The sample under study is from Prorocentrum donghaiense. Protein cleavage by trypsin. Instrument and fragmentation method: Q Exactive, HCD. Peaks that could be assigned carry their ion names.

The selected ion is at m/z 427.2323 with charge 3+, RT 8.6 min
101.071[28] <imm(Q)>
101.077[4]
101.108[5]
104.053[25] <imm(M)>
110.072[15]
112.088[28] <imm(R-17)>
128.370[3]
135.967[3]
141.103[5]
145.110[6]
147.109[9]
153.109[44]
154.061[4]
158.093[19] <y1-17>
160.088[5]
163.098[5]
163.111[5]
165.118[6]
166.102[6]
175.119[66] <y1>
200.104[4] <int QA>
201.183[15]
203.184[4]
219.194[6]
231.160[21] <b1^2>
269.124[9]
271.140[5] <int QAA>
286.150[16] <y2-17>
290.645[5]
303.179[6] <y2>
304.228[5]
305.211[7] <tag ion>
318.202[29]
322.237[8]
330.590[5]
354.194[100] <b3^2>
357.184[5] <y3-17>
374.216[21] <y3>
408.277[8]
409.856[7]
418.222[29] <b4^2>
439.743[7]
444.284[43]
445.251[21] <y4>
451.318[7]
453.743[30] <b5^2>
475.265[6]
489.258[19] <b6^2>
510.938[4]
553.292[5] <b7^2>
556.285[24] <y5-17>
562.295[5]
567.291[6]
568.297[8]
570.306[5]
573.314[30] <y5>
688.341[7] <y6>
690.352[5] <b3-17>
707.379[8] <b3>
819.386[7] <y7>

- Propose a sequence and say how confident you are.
  1) (itraq8)-RMDQAAQR (secure, 99%)

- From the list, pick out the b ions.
  b1, b3, b4, b5, b6 and b7.